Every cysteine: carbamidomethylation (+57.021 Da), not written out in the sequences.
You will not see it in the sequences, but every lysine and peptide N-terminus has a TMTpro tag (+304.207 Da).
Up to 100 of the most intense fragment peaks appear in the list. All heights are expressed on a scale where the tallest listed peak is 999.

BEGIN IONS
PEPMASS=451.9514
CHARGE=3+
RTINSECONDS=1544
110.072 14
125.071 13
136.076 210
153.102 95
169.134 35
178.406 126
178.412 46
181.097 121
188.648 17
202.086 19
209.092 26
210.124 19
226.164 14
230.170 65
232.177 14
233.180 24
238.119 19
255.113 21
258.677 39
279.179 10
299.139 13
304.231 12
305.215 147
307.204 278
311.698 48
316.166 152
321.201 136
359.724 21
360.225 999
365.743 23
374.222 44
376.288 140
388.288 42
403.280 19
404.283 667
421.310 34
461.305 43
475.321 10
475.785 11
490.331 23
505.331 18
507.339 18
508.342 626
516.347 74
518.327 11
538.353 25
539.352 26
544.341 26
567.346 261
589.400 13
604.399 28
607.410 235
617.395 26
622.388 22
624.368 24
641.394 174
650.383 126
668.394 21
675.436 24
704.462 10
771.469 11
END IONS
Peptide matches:
1. VYT[-18.0106]PVGK (prob. 0.90)
PTMs: dehydration on T3
Elemental formula: C52[13C]14H106N10[15N]4O15
Precursor error: +0.8 ppm
Bonds covered: 6 of 6
Order taken from the database: none
Annotated peaks: 404.283 b1; 508.342 y2; 567.346 b2; 607.410 y3; 136.076 imm. Y; 305.215 whole tag; 376.288 a1; 650.383 b3; 181.097 internal-T[-18.0106]P; 153.102 internal-T[-18.0106]P-28; 539.352 a2; 490.331 y2-18; 622.388 a3; 226.164 y1^2+; 589.400 y3-18; 475.785 y6^2+; 704.462 y4

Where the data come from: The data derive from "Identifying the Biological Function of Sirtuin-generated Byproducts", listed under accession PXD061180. The sample was obtained from Homo sapiens. The sample: strain: HCT116; material: cell lysate; extract: soluble fraction after 48-58 °C heat gradient; multiplexed treatments: water control, O-acetyl-ADP-ribose, ADP-ribose, nicotinamide, NAD, AMP (1 mM each). Protease for the digest: trypsin. The measurements used Orbitrap Fusion Lumos as the mass spectrometer and HCD for fragmentation.